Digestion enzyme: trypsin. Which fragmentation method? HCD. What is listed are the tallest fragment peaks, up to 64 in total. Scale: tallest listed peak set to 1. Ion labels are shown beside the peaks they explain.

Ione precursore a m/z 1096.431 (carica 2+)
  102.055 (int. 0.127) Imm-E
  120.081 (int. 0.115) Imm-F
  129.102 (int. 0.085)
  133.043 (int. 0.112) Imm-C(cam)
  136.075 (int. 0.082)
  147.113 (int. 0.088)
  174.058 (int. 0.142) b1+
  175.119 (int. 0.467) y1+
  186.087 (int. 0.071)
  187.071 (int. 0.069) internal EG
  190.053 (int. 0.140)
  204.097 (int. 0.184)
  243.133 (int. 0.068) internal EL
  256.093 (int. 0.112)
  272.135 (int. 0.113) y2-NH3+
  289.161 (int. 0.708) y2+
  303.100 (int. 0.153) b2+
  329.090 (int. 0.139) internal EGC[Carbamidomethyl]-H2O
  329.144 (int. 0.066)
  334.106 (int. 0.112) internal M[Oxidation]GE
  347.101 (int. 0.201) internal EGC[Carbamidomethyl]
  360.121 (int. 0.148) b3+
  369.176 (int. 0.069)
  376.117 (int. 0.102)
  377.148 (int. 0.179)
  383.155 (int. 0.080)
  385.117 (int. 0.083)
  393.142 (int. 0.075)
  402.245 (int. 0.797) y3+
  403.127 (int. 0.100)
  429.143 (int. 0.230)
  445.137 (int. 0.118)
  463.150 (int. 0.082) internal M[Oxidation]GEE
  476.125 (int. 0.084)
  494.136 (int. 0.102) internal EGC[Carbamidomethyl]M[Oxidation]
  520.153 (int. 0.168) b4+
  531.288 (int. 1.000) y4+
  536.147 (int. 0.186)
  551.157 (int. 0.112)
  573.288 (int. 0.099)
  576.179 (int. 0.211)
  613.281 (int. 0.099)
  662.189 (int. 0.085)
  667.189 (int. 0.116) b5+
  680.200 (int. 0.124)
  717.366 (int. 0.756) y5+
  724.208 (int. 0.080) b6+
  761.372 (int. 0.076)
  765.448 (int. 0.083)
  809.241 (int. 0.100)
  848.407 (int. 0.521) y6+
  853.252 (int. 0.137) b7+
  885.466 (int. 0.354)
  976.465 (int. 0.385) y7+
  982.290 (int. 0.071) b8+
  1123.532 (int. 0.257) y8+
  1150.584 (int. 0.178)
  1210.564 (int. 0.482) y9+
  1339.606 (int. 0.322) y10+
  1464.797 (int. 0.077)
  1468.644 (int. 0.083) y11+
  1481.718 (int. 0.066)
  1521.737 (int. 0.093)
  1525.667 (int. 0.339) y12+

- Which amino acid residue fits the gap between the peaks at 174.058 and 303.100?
  Subtraction gives 129.042, which matches the residue mass of glutamate (E) (129.043).

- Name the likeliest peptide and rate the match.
  [Acetyl]-MEGC[Carbamidomethyl]M[Oxidation]GEESFQMWELNR, 0.98

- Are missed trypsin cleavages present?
  None were missed.